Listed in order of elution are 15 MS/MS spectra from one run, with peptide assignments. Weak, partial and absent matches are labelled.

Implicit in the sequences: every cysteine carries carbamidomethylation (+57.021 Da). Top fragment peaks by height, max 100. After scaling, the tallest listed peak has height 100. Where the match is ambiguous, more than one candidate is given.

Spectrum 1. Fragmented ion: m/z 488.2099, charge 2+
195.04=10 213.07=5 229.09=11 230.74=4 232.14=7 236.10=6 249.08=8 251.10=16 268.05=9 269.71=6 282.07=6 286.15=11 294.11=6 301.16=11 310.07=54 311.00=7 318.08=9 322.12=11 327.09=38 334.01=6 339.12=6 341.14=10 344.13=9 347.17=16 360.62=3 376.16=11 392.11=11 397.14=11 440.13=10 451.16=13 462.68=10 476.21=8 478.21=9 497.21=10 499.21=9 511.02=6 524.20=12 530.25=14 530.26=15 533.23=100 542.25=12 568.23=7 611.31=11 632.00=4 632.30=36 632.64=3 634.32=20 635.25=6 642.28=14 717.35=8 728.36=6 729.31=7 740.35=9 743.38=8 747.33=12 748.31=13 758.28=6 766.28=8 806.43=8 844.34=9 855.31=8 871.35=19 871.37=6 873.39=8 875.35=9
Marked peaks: 232.14: y2 | 327.09: b3-NH3 | 347.17: y3 | 476.21: y4 | 533.23: y5 | 632.30: y6 | 729.31: y7-H2O | 747.33: y7 | 844.34: y8-NH3
Proposed peptide: NNDVGEN[+0.9840]GR
Certainty: very strong
Next best: nothing close
From protein: Glucose-6-phosphate 1-dehydrogenase (zwf, A0A0H3C940)
Position in protein: 4-12

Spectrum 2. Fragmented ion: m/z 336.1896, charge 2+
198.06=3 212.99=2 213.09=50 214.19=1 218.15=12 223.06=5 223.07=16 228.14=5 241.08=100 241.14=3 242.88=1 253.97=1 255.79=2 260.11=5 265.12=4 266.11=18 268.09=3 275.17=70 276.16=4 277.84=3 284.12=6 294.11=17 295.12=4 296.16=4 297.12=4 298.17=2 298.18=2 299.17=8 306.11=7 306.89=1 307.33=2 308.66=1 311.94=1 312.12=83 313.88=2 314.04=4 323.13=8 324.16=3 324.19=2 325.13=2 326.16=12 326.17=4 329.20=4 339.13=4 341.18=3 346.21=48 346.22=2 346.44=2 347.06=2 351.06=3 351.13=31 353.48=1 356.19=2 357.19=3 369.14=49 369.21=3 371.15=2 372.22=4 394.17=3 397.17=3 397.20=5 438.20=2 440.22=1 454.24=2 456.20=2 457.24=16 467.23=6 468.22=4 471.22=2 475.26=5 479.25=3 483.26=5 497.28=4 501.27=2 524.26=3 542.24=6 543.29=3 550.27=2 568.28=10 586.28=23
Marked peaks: 218.15: y2 | 275.17: y3 | 298.18: a3 | 326.17: b3 | 346.21: y4 | 369.21: a4 | 397.20: b4 | 454.24: b5 | 457.24: y5-H2O | 475.26: y5
Proposed peptide: LT[-18.0106]EAGAK
Certainty: weak
Next best: LTE[-18.0106]AGAK, very weak
From protein: Large ribosomal subunit protein bL12 (rplL, B8GZW2)
Position in protein: 117-123

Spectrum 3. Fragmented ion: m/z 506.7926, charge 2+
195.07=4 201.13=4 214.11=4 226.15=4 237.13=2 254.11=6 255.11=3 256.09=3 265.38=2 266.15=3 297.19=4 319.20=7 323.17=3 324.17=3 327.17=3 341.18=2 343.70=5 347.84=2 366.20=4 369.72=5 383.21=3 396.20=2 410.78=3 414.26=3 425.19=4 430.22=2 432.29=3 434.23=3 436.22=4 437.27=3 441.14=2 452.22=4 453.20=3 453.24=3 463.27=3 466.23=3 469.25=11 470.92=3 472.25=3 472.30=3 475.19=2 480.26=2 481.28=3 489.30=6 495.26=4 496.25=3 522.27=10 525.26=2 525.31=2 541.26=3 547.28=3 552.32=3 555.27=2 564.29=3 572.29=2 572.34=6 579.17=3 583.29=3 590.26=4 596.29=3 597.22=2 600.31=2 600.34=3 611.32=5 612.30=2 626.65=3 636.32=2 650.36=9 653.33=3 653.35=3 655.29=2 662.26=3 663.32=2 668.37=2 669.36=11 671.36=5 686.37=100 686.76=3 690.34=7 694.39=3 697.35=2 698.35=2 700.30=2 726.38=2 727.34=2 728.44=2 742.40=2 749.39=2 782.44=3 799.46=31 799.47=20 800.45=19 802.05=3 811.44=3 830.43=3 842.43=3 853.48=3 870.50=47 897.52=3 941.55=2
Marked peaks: 201.13: y2-NH3 | 214.11: b3 | 255.11: internal-NT[-18.0106]G | 319.20: y3 | 414.26: y4-H2O | 432.29: y4 | 489.30: y5 | 572.34: y6 | 668.37: y7-H2O | 669.36: y7-NH3 | 686.37: y7 | 694.39: b8 | 782.44: y8-NH3 | 799.47: y8 | 853.48: y9-NH3 | 870.50: y9 | 941.55: y10
Proposed peptide: AAALNT[-18.0106]GLTAK
Certainty: strong
Next best: nothing close
From protein: Non-specific DNA-binding protein Dps/iron-binding ferritin-like antioxidant protein/ferroxidase (CCNA_02966, A0A0H3CBW7)
Position in protein: 2-12

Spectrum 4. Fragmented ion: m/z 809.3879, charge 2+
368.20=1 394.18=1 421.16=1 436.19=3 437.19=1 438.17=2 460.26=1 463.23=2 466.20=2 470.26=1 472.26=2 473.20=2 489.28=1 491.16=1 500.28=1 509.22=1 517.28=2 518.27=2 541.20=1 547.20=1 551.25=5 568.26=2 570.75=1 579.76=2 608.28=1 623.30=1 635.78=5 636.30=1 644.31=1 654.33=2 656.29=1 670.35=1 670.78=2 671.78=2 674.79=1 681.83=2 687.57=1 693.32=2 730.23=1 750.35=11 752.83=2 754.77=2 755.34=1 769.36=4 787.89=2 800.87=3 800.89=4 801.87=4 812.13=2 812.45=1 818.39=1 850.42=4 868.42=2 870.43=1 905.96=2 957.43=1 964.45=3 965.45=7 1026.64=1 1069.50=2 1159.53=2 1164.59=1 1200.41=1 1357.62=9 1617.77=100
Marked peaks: 394.18: internal-AQGH | 436.19: y3 | 460.26: b4 | 463.23: b9(2+) | 489.28: a5 | 517.28: b5 | 551.25: y10(2+) | 570.75: y11-H2O(2+) | 579.76: y11(2+) | 636.30: y5 | 654.33: b6 | 693.32: y6 | 750.35: y7 | 769.36: b7 | 800.87: p-NH3(2+) | 850.42: b8-H2O | 868.42: b8 | 964.45: y9 | 965.45: b10-NH3 | 1069.50: b11 | 1164.59: b12-H2O | 1357.62: y13 | 1617.77: p
Proposed peptide: LFAQGHDVGGSLCEK
Certainty: very strong
Next best: nothing close
From protein: Phosphoglycerate kinase (pgk, B8H4J9)
Position in protein: 226-240

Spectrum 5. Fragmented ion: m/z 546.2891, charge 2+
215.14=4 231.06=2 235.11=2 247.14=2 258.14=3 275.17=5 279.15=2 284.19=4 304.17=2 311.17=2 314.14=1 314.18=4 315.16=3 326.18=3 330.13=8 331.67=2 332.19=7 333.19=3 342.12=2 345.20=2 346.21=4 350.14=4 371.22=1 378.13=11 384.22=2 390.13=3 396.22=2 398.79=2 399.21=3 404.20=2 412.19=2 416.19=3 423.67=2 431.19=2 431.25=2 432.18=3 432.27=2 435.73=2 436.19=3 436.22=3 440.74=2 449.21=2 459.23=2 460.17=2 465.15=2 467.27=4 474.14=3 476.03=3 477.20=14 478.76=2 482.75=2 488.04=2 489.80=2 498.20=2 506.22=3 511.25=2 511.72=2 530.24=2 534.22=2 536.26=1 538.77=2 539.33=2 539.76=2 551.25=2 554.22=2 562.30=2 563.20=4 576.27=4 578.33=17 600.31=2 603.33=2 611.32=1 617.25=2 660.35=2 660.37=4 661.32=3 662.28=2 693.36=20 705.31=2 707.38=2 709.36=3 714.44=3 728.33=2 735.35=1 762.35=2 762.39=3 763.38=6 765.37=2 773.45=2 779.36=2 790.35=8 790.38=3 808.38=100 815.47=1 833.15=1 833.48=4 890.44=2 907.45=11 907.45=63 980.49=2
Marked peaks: 258.14: y2-NH3 | 275.17: y2 | 284.19: b3 | 314.18: y3-H2O | 315.16: y3-NH3 | 330.13: internal-VN[+0.9840]D | 332.19: y3 | 378.13: internal-N[+0.9840]DF | 431.25: y4 | 477.20: internal-VN[+0.9840]DF | 578.33: y5 | 661.32: b6 | 693.36: y6 | 790.38: y7-H2O | 808.38: y7 | 890.44: y8-NH3 | 907.45: y8
Proposed peptide: ALVN[+0.9840]DFVGQK
Certainty: very strong
Next best: nothing close
From protein: Methylglutaconyl-CoA hydratase (CCNA_02251, A0A0H3CA75)
Position in protein: 231-240

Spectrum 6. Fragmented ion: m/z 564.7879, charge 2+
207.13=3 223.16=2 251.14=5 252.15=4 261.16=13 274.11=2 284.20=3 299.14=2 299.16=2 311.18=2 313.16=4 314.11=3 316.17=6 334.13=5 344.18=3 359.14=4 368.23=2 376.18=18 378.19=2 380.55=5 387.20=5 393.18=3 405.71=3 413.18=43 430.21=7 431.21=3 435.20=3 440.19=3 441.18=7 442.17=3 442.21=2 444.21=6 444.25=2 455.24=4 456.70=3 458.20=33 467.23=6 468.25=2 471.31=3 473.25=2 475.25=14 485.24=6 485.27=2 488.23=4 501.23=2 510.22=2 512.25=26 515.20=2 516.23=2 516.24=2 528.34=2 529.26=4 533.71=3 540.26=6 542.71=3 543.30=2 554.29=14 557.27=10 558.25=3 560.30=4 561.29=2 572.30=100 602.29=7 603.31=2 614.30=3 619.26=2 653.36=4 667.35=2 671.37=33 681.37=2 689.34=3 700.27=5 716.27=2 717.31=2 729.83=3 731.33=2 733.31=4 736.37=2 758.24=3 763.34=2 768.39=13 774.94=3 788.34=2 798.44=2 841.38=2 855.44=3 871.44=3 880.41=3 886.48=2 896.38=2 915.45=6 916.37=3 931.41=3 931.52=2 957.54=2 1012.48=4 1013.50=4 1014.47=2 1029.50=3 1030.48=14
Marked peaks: 261.16: y3 | 316.17: a3 | 376.18: y4 | 430.21: a4 | 441.18: b4-NH3 | 458.20: b4 | 475.25: y5 | 554.29: y6-H2O | 557.27: b5 | 572.30: y6 | 653.36: y7-H2O | 671.37: y7 | 736.37: b7-NH3 | 768.39: y8-NH3 | 915.45: y9-NH3 | 1029.50: y10
Proposed peptide: VD[-18.0106]FNVPVDGGK
Certainty: strong
Next best: nothing close
From protein: Phosphoglycerate kinase (pgk, B8H4J9)
Position in protein: 20-30

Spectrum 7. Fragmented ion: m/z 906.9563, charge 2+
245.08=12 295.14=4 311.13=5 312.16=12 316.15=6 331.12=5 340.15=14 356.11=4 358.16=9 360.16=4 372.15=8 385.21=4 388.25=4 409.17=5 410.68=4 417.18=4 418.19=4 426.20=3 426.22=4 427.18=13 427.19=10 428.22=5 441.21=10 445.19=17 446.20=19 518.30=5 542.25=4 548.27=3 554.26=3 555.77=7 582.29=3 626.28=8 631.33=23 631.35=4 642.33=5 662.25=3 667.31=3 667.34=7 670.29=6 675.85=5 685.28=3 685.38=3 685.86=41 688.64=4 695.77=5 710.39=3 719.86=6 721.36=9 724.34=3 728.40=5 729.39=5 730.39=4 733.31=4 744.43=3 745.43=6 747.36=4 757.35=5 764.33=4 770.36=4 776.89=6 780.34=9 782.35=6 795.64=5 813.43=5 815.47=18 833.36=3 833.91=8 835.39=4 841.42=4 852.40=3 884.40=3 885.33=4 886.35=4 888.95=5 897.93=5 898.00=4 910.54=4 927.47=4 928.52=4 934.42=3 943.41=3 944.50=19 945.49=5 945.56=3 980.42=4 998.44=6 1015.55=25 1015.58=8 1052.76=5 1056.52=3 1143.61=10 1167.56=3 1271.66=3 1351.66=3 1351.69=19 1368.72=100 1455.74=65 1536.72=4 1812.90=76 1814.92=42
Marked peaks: 245.08: b2 | 340.15: b3-H2O | 358.16: b3 | 388.25: y3 | 427.18: b4-H2O | 441.21: internal-SPQQ | 445.19: b4 | 542.25: b5 | 631.33: y5 | 675.85: y12-H2O(2+) | 719.86: y13-NH3(2+) | 744.43: y6 | 780.34: b7-H2O | 815.47: y7 | 833.91: y15-NH3(2+) | 927.47: y8-NH3 | 944.50: y8 | 980.42: b9-H2O | 998.44: b9 | 1015.55: y9 | 1143.61: y10 | 1271.66: y11 | 1351.69: y12-NH3 | 1368.72: y12 | 1455.74: y13 | 1812.90: p
Proposed peptide: Q[+0.9840]DISPQQAEALNEQLK
Certainty: very strong
Next best: nothing close
From protein: Small ribosomal subunit protein bS6 (rpsF, B8GVN6)
Position in protein: 12-27

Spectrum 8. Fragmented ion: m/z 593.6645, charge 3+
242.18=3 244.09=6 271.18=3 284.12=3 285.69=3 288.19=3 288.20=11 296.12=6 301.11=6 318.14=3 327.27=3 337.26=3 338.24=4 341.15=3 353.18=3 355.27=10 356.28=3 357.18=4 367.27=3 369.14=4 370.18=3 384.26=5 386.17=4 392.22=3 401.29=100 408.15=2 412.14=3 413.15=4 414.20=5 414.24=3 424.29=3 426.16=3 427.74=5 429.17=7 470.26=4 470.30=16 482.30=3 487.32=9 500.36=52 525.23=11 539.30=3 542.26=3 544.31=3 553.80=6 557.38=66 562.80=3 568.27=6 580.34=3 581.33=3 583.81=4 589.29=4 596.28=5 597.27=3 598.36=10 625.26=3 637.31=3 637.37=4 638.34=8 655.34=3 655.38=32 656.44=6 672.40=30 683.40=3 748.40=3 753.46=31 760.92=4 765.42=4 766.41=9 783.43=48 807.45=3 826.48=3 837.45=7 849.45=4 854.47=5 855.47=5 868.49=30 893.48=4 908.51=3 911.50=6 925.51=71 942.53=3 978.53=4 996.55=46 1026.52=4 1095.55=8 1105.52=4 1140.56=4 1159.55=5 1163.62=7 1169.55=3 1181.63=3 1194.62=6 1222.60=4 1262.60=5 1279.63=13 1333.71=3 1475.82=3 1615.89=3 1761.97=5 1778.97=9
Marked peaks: 242.18: b2 | 244.09: internal-DQ | 271.18: y2-NH3 | 288.20: y2 | 301.11: internal-DQG | 327.27: a3 | 337.26: b3-H2O | 338.24: b3-NH3 | 353.18: internal-N[-17.0265]VGV | 355.27: b3 | 357.18: internal-LDQ | 369.14: internal-GDN[-17.0265]V | 384.26: y3-NH3 | 392.22: b7(2+) | 401.29: y3 | 414.20: internal-LDQG | 427.74: b8(2+) | 429.17: internal-DQGQ | 470.26: internal-LLDQ | 470.30: b4 | 500.36: y4 | 553.80: y11-H2O(2+) | 557.38: y5 | 562.80: y11(2+) | 580.34: b5-H2O | 581.33: b5-NH3 | 598.36: b5 | 637.37: b6-H2O | 638.34: b6-NH3 | 655.34: y13(2+) | 655.38: b6 | 656.44: y6 | 753.46: y7 | 765.42: b7-H2O | 766.41: b7-NH3 | 783.43: b7 | 826.48: a8 | 837.45: b8-NH3 | 854.47: b8 | 855.47: b8 13C | 868.49: y8 | 893.48: b9-H2O | 911.50: b9 | 925.51: y9 | 978.53: y10-H2O | 996.55: y10 | 1026.52: b10 | 1105.52: b11-H2O | 1163.62: y12-H2O | 1181.63: y12 | 1222.60: b12 | 1262.60: b13-NH3 | 1279.63: b13 | 1778.97: p
Proposed peptide: KLLDQGQAGDN[-17.0265]VGVLLR
Certainty: moderate
Next best: nothing close

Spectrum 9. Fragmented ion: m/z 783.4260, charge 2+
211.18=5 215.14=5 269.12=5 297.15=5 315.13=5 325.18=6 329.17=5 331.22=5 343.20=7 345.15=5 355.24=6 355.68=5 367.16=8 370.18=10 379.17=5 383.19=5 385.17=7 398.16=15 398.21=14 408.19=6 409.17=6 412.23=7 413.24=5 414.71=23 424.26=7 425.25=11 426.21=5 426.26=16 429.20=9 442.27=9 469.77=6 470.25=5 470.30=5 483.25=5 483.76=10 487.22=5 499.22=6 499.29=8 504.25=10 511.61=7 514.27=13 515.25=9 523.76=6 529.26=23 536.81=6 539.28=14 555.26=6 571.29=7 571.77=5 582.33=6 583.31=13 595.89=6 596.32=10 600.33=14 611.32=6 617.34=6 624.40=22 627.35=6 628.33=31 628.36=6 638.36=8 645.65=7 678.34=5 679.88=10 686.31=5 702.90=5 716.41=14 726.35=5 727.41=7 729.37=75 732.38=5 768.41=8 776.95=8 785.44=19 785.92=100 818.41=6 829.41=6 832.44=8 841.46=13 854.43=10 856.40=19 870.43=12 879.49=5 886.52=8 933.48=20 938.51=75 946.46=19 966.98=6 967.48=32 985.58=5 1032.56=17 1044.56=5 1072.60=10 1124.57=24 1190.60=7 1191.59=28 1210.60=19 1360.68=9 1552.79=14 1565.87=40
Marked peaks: -
Proposed peptide: unidentified

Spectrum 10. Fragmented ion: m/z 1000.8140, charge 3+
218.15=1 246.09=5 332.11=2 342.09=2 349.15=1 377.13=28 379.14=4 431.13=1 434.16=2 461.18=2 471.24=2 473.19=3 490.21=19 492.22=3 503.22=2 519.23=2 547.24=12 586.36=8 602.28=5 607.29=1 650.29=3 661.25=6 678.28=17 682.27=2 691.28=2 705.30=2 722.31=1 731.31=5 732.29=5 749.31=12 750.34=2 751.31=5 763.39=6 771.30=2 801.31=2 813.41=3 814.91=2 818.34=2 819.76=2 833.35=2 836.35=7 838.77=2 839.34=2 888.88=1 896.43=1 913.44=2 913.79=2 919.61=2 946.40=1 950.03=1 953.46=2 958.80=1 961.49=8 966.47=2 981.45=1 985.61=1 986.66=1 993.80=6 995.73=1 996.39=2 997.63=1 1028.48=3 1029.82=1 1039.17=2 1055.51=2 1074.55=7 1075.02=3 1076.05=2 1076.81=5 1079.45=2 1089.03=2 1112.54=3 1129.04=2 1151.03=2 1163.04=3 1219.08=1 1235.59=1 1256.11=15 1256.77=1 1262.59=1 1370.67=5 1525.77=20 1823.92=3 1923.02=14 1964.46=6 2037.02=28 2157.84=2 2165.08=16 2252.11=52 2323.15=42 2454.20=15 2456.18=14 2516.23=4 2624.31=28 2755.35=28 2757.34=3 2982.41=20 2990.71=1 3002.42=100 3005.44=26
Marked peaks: 246.09: b2 | 377.13: b3 | 473.19: b4-NH3 | 490.21: b4 | 547.24: b5 | 586.36: y5 | 607.29: y11(2+) | 650.29: a6 | 661.25: b6-NH3 | 678.28: b6 | 731.31: b7-H2O | 732.29: b7-NH3 | 749.31: b7 | 763.39: y14(2+) | 818.34: b8-H2O | 836.35: b8 | 946.40: b9-H2O | 961.49: y18(2+) | 1074.55: y20-NH3(2+) | 1079.45: b10 | 1219.08: y23-NH3(2+) | 1256.11: y24(2+) | 1525.77: y14 | 2037.02: y19 | 2165.08: y20 | 2252.11: y21 | 2323.15: y22 | 2454.20: y23 | 2624.31: y25 | 2755.35: y26
Proposed peptide: NMMLGMASQDPSLVGVRPN[+0.9840]GQDDTPQLK
Certainty: moderate
Next best: NMMLGMASQDPSLVGVRPNGQ[+0.9840]DDTPQLK, very weak
From protein: Efflux pump membrane transporter (acrB2, A0A0H3C4R5)
Position in protein: 700-727

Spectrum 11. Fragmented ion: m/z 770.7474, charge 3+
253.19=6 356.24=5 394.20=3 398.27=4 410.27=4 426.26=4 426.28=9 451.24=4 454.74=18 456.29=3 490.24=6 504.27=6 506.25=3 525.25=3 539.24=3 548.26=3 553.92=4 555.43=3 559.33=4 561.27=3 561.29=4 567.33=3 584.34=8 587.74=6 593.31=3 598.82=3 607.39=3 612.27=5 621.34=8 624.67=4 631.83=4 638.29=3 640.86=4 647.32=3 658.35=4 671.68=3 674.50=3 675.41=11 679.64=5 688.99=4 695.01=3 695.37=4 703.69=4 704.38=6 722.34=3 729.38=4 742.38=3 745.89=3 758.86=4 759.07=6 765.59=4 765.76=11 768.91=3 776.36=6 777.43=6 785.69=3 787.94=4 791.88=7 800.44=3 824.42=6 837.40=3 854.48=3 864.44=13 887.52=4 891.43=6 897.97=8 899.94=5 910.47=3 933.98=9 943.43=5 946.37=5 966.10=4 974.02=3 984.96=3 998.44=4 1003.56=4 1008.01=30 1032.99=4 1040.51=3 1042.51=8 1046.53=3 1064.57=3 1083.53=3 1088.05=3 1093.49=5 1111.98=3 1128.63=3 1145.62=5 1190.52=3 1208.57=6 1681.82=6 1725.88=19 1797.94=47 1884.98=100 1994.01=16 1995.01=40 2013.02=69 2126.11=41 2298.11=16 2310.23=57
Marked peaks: -
Proposed peptide: unassigned

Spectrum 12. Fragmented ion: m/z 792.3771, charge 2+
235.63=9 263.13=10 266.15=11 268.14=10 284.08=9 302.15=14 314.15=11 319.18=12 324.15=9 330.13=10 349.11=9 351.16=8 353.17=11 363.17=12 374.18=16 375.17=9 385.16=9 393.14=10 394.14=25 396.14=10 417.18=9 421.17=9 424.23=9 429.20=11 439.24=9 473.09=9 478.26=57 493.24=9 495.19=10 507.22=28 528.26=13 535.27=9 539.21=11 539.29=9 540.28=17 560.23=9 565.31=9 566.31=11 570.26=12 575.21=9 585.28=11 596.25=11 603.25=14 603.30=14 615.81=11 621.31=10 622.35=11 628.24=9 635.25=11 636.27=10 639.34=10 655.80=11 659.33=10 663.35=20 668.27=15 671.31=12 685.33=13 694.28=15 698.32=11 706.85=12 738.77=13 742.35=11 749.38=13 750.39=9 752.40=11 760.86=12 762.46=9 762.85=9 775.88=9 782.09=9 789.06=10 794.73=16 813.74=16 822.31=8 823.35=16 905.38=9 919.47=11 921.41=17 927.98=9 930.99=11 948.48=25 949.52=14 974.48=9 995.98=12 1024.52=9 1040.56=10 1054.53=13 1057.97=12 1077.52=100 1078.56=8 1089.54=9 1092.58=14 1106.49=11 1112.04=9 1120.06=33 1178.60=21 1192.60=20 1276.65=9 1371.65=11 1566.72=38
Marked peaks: 394.14: b3 | 478.26: y4 | 507.22: b4 | 636.27: b5 | 663.35: y6 | 921.41: b8 | 948.48: y9 | 1077.52: y10 | 1106.49: b10
Proposed peptide: DFMLEN[+0.9840]AVGQPSFK
Certainty: weak
Next best: nothing close

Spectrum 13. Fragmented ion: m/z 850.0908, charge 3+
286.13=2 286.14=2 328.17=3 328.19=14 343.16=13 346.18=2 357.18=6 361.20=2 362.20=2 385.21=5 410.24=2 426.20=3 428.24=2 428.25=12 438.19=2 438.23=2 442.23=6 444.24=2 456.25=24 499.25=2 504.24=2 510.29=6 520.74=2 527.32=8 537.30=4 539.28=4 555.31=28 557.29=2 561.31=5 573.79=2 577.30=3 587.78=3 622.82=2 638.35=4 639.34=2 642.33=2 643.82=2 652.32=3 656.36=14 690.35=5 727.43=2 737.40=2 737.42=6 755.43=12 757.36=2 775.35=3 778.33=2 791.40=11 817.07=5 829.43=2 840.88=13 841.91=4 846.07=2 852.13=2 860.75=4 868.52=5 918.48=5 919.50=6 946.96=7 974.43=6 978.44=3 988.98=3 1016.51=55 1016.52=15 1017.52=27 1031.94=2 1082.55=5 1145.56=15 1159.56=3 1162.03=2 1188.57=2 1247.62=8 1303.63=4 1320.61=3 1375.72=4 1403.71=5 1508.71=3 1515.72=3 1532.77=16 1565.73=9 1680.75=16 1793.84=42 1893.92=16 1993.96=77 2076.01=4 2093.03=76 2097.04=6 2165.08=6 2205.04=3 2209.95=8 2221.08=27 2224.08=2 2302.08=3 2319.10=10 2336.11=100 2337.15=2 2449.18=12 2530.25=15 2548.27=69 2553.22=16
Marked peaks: -
Proposed peptide: unassigned

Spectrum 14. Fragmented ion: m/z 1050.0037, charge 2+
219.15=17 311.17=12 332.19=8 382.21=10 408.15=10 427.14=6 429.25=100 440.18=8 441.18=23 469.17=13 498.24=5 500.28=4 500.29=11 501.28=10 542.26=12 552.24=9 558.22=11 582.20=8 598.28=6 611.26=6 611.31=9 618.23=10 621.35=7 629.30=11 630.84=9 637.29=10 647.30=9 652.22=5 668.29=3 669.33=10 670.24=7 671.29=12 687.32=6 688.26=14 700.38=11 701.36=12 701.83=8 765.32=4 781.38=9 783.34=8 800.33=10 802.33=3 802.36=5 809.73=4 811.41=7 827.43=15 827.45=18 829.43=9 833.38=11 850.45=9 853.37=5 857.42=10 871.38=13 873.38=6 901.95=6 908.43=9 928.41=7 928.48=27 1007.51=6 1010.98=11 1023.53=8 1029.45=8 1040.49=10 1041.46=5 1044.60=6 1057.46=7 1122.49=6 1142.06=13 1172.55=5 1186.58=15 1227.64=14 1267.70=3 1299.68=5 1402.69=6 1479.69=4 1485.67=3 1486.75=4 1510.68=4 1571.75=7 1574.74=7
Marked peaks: 332.19: y3 | 429.25: y4 | 469.17: b5-H2O | 500.28: y5 | 501.28: y5 13C | 670.24: b7-NH3 | 800.33: b8 | 827.43: y8 | 853.37: b9-H2O | 871.38: b9 | 928.48: y9 | 1029.45: a10 | 1040.49: p-H2O(2+) | 1057.46: b10 | 1227.64: y11 | 1510.68: b14-NH3
Proposed peptide: DGADQEALAWLTQQAAPNAK via the M+1 peak
Certainty: weak
Next best: DGADQEALAWLTQQ[+0.9840]AAPNAK, very weak

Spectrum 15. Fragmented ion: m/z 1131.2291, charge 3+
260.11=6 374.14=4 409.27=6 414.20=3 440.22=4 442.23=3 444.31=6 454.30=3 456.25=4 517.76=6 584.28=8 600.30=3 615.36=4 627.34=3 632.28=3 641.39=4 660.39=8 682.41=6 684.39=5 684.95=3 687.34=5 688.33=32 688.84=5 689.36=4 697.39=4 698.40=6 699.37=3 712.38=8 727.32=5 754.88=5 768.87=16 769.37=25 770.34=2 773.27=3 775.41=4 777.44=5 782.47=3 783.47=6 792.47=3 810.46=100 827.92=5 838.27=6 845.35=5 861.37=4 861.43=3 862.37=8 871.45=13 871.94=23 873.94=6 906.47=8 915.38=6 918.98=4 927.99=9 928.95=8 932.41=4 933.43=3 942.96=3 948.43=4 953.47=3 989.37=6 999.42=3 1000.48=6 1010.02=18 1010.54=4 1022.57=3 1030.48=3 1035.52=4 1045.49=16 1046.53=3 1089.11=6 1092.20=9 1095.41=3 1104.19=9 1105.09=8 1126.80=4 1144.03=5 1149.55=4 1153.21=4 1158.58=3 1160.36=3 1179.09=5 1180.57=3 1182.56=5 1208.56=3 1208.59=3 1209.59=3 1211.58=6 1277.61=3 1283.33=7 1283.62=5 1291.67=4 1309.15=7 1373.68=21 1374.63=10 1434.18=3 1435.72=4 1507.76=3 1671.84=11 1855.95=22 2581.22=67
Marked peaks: 414.20: internal-LQDG | 444.31: y4 | 517.76: y9(2+) | 660.39: y6 | 687.34: y12(2+) | 697.39: b7 | 768.87: y13(2+) | 775.41: y7 | 782.47: a8 | 792.47: b8-H2O | 810.46: b8 | 906.47: y8 | 1373.68: y12 | 1434.18: y26(2+) | 1671.84: b16 | 1855.95: b18
Proposed peptide: VALLQDGIPLN[+0.9840]DSGNYAIYPNQQMDSELIAK
Certainty: weak
Next best: VALLQDGIPLNDSGN[+0.9840]YAIYPNQQMDSELIAK, very weak; VALLQDGIPLNDSGNYAIYPNQQMDSELIAK via the M+1 peak, very weak
From protein: TonB-dependent receptor (CCNA_00210, A0A0H3C4Q2)
Position in protein: 111-141

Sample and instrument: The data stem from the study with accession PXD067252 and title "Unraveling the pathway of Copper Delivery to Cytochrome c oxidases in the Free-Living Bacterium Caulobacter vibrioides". Organism of origin: Caulobacter vibrioides NA1000. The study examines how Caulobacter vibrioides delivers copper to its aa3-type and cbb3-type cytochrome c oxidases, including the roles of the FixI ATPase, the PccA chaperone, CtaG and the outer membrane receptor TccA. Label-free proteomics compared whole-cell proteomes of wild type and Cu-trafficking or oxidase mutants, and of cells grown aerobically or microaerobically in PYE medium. The sample: strain: NA1000; material: whole cells. The enzyme used for digestion was trypsin. Source instrument: timsTOF Pro.